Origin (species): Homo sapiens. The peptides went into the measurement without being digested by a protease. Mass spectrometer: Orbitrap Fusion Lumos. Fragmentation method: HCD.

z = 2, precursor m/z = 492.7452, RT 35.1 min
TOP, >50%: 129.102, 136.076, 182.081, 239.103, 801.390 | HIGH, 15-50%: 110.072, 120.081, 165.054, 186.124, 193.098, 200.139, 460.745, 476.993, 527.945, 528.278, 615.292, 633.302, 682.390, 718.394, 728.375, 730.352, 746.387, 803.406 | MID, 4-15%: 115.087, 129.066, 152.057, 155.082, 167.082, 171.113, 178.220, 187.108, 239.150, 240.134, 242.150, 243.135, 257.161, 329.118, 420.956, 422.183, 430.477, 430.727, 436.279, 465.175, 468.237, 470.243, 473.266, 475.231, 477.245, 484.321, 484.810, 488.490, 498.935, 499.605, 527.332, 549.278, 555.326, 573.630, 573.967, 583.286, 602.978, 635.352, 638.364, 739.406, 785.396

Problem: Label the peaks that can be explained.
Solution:
- y1+ +Y, 182.08
- y2+ +G, 239.10
- b2+ +KQ, 257.16
- b4+ +AM(+15.99), 475.23
- b6+ +GT, 633.30
- b7+ +I, 746.39
- b8+ +G, 803.41
- b2-H2O+, 239.15
- b2-NH3+, 240.13
- b6-H2O+, 615.29
- b7-CH4SO+, 682.39
- b7-H2O+, 728.38
- b8-CH4SO+, 739.41
- b8-H2O+, 785.40
- a7+, 718.39
- precursor-CH4SO++, 460.75
- imm. Y, 136.08

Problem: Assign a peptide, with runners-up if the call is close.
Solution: {"KQAM(+15.99)GTIGY": "99%"}

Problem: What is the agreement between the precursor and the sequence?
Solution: The theoretical value, m/z 492.7446, yields a relative error of +1.2 ppm.

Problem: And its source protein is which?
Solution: DNA-directed RNA polymerase III subunit RPC2 (POLR3B, Q9NW08), residues 691 to 699.